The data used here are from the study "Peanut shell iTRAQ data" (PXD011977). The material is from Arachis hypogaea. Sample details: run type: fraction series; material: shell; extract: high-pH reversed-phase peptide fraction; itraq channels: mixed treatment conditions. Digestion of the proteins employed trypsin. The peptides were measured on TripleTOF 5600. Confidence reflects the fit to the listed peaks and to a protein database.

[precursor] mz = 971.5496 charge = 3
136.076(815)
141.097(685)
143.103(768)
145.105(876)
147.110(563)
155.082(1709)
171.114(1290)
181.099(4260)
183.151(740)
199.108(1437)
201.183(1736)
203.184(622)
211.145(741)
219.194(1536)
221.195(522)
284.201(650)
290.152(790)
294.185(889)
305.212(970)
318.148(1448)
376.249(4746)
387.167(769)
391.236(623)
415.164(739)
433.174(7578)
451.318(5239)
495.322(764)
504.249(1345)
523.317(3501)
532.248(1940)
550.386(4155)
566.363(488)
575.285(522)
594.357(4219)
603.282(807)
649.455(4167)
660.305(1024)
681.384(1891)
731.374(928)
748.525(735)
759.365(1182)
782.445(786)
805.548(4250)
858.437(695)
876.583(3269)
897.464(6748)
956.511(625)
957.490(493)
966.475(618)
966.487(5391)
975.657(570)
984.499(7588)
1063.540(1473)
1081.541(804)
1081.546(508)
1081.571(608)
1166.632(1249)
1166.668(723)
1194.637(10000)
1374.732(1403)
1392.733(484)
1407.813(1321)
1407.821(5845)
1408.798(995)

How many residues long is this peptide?
23 amino acid residues.

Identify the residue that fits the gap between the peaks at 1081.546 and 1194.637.
Here the gap is 113.091, a match for leucine or isoleucine (L/I) with its residue mass of 113.084.

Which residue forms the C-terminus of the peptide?
Lysine (K)

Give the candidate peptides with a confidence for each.
[+304.2054]-AFASTDSPLPTIPGYDVAGVVVK[+304.2054] - near certain

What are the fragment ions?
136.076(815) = immonium Y
141.097(685) = unassigned
143.103(768) = unassigned
145.105(876) = unassigned
147.110(563) = unassigned
155.082(1709) = internal PG
171.114(1290) = internal VA
181.099(4260) = internal PT-H2O
183.151(740) = internal PL-CO
199.108(1437) = internal PT
201.183(1736) = unassigned
203.184(622) = unassigned
211.145(741) = internal PL
219.194(1536) = unassigned
221.195(522) = unassigned
284.201(650) = unassigned
290.152(790) = unassigned
294.185(889) = unassigned
305.212(970) = tag ion
318.148(1448) = internal PGY
376.249(4746) = b_1
387.167(769) = unassigned
391.236(623) = unassigned
415.164(739) = unassigned
433.174(7578) = internal PGYD
451.318(5239) = y_1
495.322(764) = a_2
504.249(1345) = unassigned
523.317(3501) = b_2
532.248(1940) = unassigned
550.386(4155) = y_2
566.363(488) = a_3
575.285(522) = unassigned
594.357(4219) = b_3
603.282(807) = internal PGYDVA
649.455(4167) = y_3
660.305(1024) = unassigned
681.384(1891) = b_4
731.374(928) = unassigned
748.525(735) = y_4
759.365(1182) = unassigned
782.445(786) = b_5
805.548(4250) = y_5
858.437(695) = unassigned
876.583(3269) = y_6
897.464(6748) = b_6
956.511(625) = unassigned
957.490(493) = unassigned
966.475(618) = unassigned
966.487(5391) = b_7-H2O
975.657(570) = y_7
984.499(7588) = b_7
1063.540(1473) = b_8-H2O
1081.541(804) = unassigned
1081.546(508) = b_8
1081.571(608) = unassigned
1166.632(1249) = a_9
1166.668(723) = unassigned
1194.637(10000) = b_9
1374.732(1403) = b_11-H2O
1392.733(484) = b_11
1407.813(1321) = y_11
1407.821(5845) = unassigned
1408.798(995) = unassigned

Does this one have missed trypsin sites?
None.

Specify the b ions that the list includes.
b1, b2, b3, b4, b5, b6, b7, b8, b9 and b11.

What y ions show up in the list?
y1, y2, y3, y4, y5, y6, y7 and y11.